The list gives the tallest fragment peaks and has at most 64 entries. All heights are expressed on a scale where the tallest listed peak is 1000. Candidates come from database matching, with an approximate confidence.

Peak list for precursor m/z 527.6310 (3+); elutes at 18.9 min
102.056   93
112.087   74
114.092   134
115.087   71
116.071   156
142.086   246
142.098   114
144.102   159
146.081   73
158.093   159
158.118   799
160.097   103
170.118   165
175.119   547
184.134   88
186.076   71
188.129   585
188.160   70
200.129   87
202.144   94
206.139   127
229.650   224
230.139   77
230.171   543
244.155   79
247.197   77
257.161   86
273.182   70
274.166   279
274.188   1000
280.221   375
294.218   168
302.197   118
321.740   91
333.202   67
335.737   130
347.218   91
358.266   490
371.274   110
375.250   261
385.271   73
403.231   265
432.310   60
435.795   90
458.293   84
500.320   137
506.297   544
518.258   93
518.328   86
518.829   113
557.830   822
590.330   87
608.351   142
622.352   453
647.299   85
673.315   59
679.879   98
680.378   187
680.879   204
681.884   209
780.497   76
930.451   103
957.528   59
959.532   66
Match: [TMT6plex]-K[TMT6plex]M[Oxidation]VTEDEVR [99%]
Mass error: +4.2 ppm
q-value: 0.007
Neutral mass: 1579.871 Da
Fragment ions: 175.119 (y1), 274.188 (y2), 403.231 (y3), 518.258 (y4), 647.299 (y5), 294.218 (b1^2+), 158.093 (y1-17), 257.161 (y2-17), 930.451 (y8-64), 506.297 (prec-64^3+), 102.056 (immonium E), 112.087 (immonium R-17), 230.171 (cleaved tag)

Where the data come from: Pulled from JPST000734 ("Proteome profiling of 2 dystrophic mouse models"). Source organism: Mus musculus. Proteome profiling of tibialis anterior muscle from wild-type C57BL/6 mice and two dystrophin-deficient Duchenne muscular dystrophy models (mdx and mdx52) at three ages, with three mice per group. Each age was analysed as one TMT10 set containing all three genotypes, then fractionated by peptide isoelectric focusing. Experimental condition: strain: C57BL/6 background; material: tibialis anterior muscle; health: mixed: healthy and Duchenne muscular dystrophy models; time: 80 weeks of age; multiplexed genotypes: wild type, mdx, mdx52 (3 mice each); fraction: IEF fraction 67. Digested with trypsin. Fragment spectra were generated by HCD and measured on Q Exactive.